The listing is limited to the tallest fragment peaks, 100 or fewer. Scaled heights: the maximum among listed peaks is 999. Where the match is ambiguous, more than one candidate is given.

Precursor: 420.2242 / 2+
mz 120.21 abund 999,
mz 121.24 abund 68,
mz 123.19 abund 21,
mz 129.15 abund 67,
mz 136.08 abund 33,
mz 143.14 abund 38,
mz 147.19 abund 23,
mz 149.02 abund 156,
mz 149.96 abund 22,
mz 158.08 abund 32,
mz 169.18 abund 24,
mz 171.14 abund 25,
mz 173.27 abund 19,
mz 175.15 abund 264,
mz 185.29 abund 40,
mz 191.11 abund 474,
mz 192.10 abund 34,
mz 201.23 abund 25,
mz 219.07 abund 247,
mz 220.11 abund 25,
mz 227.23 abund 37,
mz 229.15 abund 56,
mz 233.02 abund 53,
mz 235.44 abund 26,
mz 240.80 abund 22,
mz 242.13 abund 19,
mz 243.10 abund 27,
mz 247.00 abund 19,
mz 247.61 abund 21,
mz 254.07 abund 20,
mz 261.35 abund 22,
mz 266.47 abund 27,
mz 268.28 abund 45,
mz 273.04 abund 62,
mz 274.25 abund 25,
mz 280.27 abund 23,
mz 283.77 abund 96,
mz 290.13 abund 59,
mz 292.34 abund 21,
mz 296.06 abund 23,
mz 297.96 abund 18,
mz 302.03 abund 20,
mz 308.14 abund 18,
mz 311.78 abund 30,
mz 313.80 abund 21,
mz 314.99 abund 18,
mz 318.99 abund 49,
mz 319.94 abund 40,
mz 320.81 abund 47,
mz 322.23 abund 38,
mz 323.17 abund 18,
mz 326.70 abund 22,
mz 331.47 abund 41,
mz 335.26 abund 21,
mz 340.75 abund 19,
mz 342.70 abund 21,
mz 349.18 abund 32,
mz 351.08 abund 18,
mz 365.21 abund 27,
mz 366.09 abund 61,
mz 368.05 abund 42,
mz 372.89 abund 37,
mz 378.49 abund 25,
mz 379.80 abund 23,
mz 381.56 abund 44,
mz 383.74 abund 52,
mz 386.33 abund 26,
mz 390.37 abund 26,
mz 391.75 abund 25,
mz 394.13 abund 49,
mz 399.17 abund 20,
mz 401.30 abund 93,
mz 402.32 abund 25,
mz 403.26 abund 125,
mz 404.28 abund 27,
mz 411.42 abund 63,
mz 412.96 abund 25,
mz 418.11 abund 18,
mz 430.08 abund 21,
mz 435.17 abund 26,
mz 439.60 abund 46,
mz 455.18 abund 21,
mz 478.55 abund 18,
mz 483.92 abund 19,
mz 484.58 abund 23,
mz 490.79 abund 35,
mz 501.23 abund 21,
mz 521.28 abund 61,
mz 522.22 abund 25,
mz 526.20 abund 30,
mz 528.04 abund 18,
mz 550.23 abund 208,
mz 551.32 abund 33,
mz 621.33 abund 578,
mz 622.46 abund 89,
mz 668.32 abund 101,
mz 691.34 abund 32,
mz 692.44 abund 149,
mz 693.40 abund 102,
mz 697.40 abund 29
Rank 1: FAAFIDR
Conf.: 0.99
Modifications: none
Molecular formula: C40H58N10O10
Theoretical neutral mass: 838.4337 Da
Error: +0.1 ppm
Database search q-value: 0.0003
Residues the ladder does not order: A3-F4, I5-D6
Annotated peaks: y1-NH3 = 158.08 | y1 = 175.15 | a2 = 191.11 | b2 = 219.07 | y3 = 403.26 | y3 isotope = 404.28 | y4 or b5 = 550.23 | y5 = 621.33 | y5 isotope = 622.46 | y6 = 692.44

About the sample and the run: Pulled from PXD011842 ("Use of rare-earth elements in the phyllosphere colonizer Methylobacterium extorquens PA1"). The sample originates from Methylorubrum extorquens PA1. Experimental condition: strain: PA1; material: bacterial cells. enzyme=trypsin. Mass spectrometer: Orbitrap Fusion. Fragmentation method: HCD. Fragments were measured at unit resolution, so match them within 0.5 m/z.